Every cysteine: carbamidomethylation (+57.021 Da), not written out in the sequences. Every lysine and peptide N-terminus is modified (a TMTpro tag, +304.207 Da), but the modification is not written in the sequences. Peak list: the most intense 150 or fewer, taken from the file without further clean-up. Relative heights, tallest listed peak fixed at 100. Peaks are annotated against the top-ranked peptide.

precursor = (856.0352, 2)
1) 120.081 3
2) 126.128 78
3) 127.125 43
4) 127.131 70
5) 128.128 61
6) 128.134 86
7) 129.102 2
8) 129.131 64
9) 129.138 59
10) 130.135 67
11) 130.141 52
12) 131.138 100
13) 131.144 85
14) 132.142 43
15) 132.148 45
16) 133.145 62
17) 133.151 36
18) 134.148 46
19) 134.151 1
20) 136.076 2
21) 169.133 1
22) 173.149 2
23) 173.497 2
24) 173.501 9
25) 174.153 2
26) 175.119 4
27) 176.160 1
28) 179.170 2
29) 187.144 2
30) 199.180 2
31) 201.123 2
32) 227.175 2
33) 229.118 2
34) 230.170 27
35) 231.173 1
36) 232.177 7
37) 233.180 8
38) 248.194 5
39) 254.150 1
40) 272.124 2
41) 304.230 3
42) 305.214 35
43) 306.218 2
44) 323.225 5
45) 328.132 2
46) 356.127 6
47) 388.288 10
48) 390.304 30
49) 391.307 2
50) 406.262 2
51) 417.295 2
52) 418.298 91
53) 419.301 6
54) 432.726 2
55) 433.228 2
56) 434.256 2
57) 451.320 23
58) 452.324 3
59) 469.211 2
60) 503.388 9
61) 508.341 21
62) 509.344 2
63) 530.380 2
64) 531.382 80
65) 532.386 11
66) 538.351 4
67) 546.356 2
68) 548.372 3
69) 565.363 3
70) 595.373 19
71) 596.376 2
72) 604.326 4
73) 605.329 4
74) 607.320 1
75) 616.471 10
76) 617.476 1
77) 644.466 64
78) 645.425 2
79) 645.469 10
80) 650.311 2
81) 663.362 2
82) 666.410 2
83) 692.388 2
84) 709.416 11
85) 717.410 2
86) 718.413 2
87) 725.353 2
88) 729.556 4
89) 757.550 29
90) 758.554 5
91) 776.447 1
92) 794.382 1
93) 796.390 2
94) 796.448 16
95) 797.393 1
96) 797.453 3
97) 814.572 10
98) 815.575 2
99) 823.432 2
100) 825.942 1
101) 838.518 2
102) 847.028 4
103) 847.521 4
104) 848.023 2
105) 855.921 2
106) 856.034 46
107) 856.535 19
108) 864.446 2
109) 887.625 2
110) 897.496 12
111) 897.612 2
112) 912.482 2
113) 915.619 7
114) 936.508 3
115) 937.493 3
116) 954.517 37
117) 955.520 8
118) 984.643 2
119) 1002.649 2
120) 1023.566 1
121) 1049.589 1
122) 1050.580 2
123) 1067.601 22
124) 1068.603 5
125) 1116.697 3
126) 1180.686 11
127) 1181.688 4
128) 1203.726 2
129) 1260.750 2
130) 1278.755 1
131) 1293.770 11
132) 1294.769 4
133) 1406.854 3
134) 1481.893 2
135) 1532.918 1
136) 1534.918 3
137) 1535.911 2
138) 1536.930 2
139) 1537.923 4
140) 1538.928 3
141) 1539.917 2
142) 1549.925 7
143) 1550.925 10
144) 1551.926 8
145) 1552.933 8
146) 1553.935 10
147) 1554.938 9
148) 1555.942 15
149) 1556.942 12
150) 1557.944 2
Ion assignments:
- y1 +K, 451.320
- y2 +G, 508.341
- y3 +S, 595.373
- y4 +N, 709.416
- y5 +S, 796.448
- y6 +T, 897.496
- y7 +G, 954.517
- y8 +L, 1067.601
- y9 +L, 1180.686
- y10 +L, 1293.770
- b1 +L, 418.298
- b2 +L, 531.382
- b3 +L, 644.466
- b4 +L, 757.550
- b5 +G, 814.572
- b6 +T, 915.619
- b7 +S, 1002.649
- b8 +N, 1116.697
- b9 +S, 1203.726
- b10 +G, 1260.750
- y4-NH3, 692.388
- y7-H2O, 936.508
- y7-NH3, 937.493
- y8-H2O, 1049.589
- y8-NH3, 1050.580
- b6-H2O, 897.612
- b7-H2O, 984.643
- a1, 390.304
- a2, 503.388
- a3, 616.471
- a4, 729.556
- a6, 887.625
- parent-H2O(2+), 847.028
- parent(2+), 856.034
- int LL-CO, 199.180
- int LL, 227.175
- intact tag, 305.214
- reporter ion, 126.128
- reporter ion, 127.125
- reporter ion, 127.131
- reporter ion, 128.128
- reporter ion, 128.134
- reporter ion, 129.131
- reporter ion, 129.138
- reporter ion, 130.135
- reporter ion, 130.141
- reporter ion, 131.138
- reporter ion, 131.144
- reporter ion, 132.142
- reporter ion, 132.148
- reporter ion, 133.145
- reporter ion, 133.151
- reporter ion, 134.148
- reporter ion, 134.151
- intact tag+i, 306.218
- a1+i, 391.307
- b1+i, 419.301
- y1+i, 452.324
- y2+i, 509.344
- b2+i, 532.386
- y3+i, 596.376
- a3+i, 617.476
- b3+i, 645.469
- b4+i, 758.554
- y5+i, 797.453
- b5+i, 815.575
- parent(2+)+i, 856.535
- y7+i, 955.520
- y8+i, 1068.603
- y9+i, 1181.688
- y10+i, 1294.769
Assignment: LLLLGTSNSGK
Confidence: confident, 99%
Mods: only the fixed ones | Calculated mass: 1710.0537 Da | Mass error: +1.3 ppm | Species: Rattus norvegicus | Neutral mass: 1710.056 Da | Order not shown by the fragments: none

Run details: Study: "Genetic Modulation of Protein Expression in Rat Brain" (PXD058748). The material is from Rattus norvegicus. Recorded for this sample: material: whole brain. Protein cleavage by trypsin. Setup: Orbitrap Fusion, HCD.